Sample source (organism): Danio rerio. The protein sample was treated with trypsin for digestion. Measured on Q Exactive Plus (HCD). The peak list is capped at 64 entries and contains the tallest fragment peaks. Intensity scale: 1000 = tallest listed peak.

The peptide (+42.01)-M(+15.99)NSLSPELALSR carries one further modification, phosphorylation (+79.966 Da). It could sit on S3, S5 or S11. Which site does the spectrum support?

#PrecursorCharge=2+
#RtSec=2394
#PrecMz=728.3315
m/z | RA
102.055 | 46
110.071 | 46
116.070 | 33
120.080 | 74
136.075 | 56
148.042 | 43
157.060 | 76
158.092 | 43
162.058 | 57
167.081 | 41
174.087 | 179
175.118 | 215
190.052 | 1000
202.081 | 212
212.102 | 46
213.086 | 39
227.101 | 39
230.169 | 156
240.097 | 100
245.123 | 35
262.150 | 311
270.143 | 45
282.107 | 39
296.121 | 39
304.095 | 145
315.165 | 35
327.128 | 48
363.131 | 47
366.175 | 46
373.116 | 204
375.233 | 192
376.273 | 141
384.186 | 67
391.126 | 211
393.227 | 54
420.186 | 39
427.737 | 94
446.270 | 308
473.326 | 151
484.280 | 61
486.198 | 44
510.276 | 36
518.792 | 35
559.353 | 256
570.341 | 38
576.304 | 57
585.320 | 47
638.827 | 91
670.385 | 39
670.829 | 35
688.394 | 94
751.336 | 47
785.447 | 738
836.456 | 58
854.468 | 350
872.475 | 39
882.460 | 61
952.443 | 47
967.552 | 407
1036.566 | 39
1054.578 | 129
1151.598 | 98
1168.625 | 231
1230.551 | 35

What is seen for b3 at 391.126 and y8 at 952.443 fits S5 and does not fit S3. It is S5, and not S11, that fits y2 at 262.150, y4 at 446.270 and y7 at 785.447. The site is S5: (+42.01)-M(+15.99)NSLS(+79.97)PELALSR.

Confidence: 99%
Identified fragments:
| m/z | ion |
|---|---|
| 102.055 | imm(E) |
| 158.092 | y1-NH3 |
| 162.058 | a1 |
| 174.087 | int NS-CO |
| 175.118 | y1 |
| 190.052 | b1 |
| 202.081 | int NS |
| 227.101 | int PE |
| 240.097 | b2-CH4SO |
| 245.123 | y2-NH3 |
| 262.150 | y2 |
| 304.095 | b2 |
| 315.165 | int NSL |
| 327.128 | b3-CH4SO |
| 363.131 | a3 |
| 373.116 | b3-H2O |
| 375.233 | y3 |
| 391.126 | b3 |
| 393.227 | y7(2+) |
| 427.737 | y8-H3PO4(2+) |
| 446.270 | y4 |
| 484.280 | y9-H3PO4(2+) |
| 486.198 | b4-H2O |
| 559.353 | y5 |
| 670.385 | y6-H2O |
| 688.394 | y6 |
| 785.447 | y7 |
| 854.468 | y8-H3PO4 |
| 952.443 | y8 |
| 967.552 | y9-H3PO4 |
| 1054.578 | y10-H3PO4 |
| 1168.625 | y11-H3PO4 |